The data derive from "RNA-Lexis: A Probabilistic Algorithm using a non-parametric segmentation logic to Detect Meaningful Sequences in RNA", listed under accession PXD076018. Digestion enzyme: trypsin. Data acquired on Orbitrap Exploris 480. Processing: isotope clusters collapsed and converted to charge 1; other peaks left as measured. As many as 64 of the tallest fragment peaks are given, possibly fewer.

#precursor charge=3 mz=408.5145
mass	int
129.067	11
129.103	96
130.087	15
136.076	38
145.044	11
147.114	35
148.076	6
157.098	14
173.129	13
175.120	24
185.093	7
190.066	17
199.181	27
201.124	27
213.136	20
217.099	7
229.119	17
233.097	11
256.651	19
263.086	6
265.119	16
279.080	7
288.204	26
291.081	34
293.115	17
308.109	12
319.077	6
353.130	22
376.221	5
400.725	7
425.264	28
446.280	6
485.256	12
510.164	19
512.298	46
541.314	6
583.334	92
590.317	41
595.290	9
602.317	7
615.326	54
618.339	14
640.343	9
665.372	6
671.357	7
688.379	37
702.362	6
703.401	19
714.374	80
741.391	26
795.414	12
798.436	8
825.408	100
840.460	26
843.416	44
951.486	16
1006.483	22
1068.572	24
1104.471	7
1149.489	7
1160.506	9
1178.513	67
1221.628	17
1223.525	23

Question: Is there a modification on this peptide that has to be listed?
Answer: Modified: yes (carbamidomethylation on the N-terminus and carbamidomethylation on C1).

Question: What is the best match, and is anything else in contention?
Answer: (cam)-C(cam)YEMASHLR - 90%

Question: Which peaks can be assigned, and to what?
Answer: y1 (175.120) | y2 (288.204) | y3 (425.264) | y3(2+) (213.136) | y4 (512.298) | y4(2+) (256.651) | y5 (583.334) | y6 (714.374) | y7 (843.416) | y8 (1006.483) | b3 (510.164) | y7-18 (825.408) | a1 (190.066) | a2 (353.130) | internal YE-28 (265.119) | internal YE (293.115) | imm(Y) (136.076)

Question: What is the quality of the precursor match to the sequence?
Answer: Calculation gives m/z 408.5147, hence an error of -0.5 ppm.

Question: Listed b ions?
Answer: b3.

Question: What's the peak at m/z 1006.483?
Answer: It is y8 at m/z 1006.483: the last 8 residues (YEMASHLR), charge 1+.